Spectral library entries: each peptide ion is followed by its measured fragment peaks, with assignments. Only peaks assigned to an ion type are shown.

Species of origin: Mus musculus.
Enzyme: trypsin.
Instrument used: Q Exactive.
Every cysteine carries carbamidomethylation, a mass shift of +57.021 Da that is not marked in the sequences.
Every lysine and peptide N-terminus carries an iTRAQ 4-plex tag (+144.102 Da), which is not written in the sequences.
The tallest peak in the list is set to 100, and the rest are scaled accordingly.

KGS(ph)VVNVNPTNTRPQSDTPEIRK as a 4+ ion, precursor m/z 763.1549
145.11=33% whole tag
272.18=28% b3-H3PO4++
280.70=32% y3++
291.22=32% y1
321.71=33% b4-H3PO4++
371.25=20% b5-H3PO4++
428.27=100% b6-H3PO4++
444.28=71% y6++
477.26=22% b6++
477.80=17% b7-H3PO4++
543.35=13% b3-H3PO4
560.40=30% y3
642.42=17% b4-H3PO4
649.34=16% y10-NH3++
741.49=17% b5-H3PO4
855.53=24% b6-H3PO4
887.54=34% y6
933.99=22% y15-NH3++
942.51=71% y15++
943.01=98% y15++ isotope
999.53=36% y16++
1314.71=17% y10
Reliability: fairly confident, 90%

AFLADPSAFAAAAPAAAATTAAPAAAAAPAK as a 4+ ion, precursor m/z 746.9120
120.08=100% F immonium
141.10=13% internal AP-CO
143.08=9% internal AA
145.11=4% whole tag
169.10=34% internal AP
191.12=5% internal AF-CO
214.12=10% internal AAA
216.14=4% b1
219.11=10% internal AF
238.12=4% internal PSA-H2O
240.13=49% internal AAP
256.13=4% internal PSA
285.16=7% internal AAAA
290.15=4% internal AFA
291.21=27% y1
311.17=35% internal AAAP
362.25=12% y2
363.21=7% b2
382.21=28% internal PAAAA
448.30=5% a3
453.25=14% internal PAAAAA
459.31=86% y3
476.30=12% b3
483.25=8% internal PAAAAT
530.34=24% y4
547.34=15% b4
601.38=11% y5
662.36=74% b5
672.41=10% y6
743.45=8% y7
828.44=15% b7-H2O
846.45=7% b7
899.47=14% b8-H2O
911.54=23% y9
917.49=40% b8
1064.55=6% b9
1135.59=2% b10
Reliability: confident, 99%